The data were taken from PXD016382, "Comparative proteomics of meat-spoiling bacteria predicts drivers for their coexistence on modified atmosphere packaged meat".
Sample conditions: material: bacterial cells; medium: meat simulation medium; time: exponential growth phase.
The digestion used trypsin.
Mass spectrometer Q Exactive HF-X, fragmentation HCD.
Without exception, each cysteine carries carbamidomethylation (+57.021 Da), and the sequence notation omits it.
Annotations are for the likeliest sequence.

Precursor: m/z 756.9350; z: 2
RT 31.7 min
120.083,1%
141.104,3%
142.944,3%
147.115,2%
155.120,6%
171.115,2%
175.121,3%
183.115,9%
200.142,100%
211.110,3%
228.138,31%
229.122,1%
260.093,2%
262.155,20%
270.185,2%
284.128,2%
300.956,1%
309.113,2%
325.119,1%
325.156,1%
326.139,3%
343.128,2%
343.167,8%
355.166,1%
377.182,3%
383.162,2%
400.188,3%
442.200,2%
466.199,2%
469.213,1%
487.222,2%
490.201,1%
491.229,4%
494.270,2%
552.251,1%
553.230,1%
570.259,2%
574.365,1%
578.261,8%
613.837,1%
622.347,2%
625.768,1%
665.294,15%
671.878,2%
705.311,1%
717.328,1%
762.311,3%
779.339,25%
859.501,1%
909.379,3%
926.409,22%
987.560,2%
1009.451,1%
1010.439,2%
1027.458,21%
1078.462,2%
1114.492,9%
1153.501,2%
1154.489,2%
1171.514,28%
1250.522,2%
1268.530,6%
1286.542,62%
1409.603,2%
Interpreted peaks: 147.115 y1; 171.115 b2; 270.185 b3; 574.365 y5; 613.837 y11-NH3²⁺; 622.347 y11²⁺; 671.878 y12²⁺; 859.501 y8; 987.560 y9
Top candidate: GLVQQQVADKEAVK
Estimated probability: 0.90
Lower-ranked matches: nothing close
Mods: none | Monoisotopic mass: 1511.8308 Da | Explained intensity: 3% | Bond coverage: 6 of 13 | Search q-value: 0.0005 | Precursor neutral mass: 1511.855 Da | Residues the ladder does not order: G1-L2, V7-D9, K10-V13
Apparently also in the isolation window: NIDGSTFNSSNDSR (2+), giving 175.121 y1; 228.138 b2; 262.155 y2; 343.167 b3; 377.182 y3; 400.188 b4; 487.222 b5; 491.229 y4; 578.261 y5; 665.294 y6; 779.339 y7; 926.409 y8; 1027.458 y9; 1114.492 y10; 1171.514 y11; 1286.542 y12